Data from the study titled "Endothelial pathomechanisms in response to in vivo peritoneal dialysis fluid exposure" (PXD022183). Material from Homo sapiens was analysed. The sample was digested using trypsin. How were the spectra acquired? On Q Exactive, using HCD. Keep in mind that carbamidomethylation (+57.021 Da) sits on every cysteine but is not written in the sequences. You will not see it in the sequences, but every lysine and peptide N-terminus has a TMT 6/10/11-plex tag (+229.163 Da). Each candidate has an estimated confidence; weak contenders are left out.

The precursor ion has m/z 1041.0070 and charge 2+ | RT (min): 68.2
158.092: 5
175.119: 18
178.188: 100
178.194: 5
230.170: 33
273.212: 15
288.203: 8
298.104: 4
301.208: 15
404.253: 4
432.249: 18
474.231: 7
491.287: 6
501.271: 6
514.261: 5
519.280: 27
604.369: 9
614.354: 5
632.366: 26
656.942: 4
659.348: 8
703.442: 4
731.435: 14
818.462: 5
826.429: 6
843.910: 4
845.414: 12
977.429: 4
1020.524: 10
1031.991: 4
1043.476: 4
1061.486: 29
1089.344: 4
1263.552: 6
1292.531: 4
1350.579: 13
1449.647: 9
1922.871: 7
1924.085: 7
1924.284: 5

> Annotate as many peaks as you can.
- 175.12: y1 +R
- 288.20: y2 +L
- 659.35: y5 +QNE
- 845.41: y7 +GE
- 1061.49: y9 +SE
- 1263.55: y11 +SD
- 1350.58: y12 +S
- 1449.65: y13 +V
- 301.21: b1 +A
- 432.25: b2 +M
- 519.28: b3 +S
- 632.37: b4 +L
- 731.44: b5 +V
- 818.46: b6 +S
- 1020.52: b8 +SD
- 158.09: y1-NH3
- 514.26: y4-NH3
- 1043.48: y9-H2O
- 501.27: b3-H2O
- 614.35: b4-H2O
- 273.21: a1
- 404.25: a2
- 491.29: a3
- 604.37: a4
- 703.44: a5
- 1031.99: p-H2O 2+
- 230.17: intact tag

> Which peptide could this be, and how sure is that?
- AMSLVSSDSEGEQNELR (confidence 99%)

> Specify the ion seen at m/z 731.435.
The peak at m/z 731.435 is b5: the first 5 residues (AMSLV), charge 1+.

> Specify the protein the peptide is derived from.
Inositol 1,4,5-trisphosphate-gated calcium channel ITPR1 (ITPR1, Q14643), residues 2688 to 2704.

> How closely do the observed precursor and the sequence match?
Referenced to the computed m/z of 1041.0046, the error is +2.4 ppm.